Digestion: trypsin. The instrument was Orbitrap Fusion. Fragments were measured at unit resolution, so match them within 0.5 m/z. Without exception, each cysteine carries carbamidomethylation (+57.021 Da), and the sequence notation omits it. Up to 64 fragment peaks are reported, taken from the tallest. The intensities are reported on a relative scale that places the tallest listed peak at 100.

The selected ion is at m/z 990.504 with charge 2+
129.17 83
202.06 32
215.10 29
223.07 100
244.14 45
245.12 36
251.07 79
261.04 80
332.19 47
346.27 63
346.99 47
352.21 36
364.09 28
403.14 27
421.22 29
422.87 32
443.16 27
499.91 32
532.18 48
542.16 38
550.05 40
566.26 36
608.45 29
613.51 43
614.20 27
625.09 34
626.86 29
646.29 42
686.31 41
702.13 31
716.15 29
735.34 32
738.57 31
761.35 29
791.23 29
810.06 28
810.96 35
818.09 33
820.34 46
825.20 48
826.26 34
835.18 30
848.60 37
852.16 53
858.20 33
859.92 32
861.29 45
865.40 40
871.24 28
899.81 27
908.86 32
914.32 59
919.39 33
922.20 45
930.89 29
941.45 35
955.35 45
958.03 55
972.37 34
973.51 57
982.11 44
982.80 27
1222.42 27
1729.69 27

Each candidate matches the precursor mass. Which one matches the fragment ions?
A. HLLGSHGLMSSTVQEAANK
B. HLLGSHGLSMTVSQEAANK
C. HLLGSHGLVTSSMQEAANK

C, i.e. HLLGSHGLVTSSMQEAANK. b and y ion matches: 12 for A, 12 for B and 14 for C.

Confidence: 99%
Peak labels: 223.07 is a2, 251.07 is b2, 261.04 is y2, 332.19 is y3, 364.09 is b3, 403.14 is y4 or b4-H2O, 421.22 is b4, 532.18 is y5, 791.23 is y7, 865.40 is y17²⁺, 914.32 is b9, 922.20 is y18²⁺, 1729.69 is y17